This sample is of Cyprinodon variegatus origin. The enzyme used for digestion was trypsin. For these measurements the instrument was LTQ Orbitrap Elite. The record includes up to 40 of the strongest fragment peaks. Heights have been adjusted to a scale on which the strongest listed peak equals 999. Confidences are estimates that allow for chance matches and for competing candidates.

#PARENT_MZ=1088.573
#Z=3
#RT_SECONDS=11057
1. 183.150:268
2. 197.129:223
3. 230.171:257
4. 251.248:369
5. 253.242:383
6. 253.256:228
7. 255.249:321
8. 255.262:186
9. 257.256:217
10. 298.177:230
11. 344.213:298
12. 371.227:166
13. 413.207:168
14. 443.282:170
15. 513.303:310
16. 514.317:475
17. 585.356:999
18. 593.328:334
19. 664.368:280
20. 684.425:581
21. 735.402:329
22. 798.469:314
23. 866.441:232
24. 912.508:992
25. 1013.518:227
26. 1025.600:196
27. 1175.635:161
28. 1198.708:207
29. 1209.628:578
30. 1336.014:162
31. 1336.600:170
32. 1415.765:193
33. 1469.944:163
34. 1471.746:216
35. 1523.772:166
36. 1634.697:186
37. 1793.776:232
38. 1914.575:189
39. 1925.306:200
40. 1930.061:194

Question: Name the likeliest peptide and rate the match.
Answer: [TMT6plex]-NVAAVGGNIMTASPISDLNPVFMAAGC[Carbamidomethyl]K[TMT6plex], probability 0.99

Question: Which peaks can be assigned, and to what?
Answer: {"y3": 593.328, "y4": 664.368, "y5": 735.402, "y6": 866.441, "y7": 1013.518, "y9": 1209.628, "b1": 344.213, "b2": 443.282, "b3": 514.317, "b4": 585.356, "b5": 684.425, "b7": 798.469, "b8": 912.508, "b9": 1025.600, "b13": 1415.765, "internal PV": 197.129, "internal SPI": 298.177, "intact tag": 230.171}

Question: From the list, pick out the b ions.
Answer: b1, b2, b3, b4, b5, b7, b8, b9 and b13.

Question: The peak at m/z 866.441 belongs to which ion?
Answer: For m/z 866.441, the assignment is y6: the last 6 residues (MAAGCK), charge 1+.

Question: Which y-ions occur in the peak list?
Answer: y3, y4, y5, y6, y7 and y9.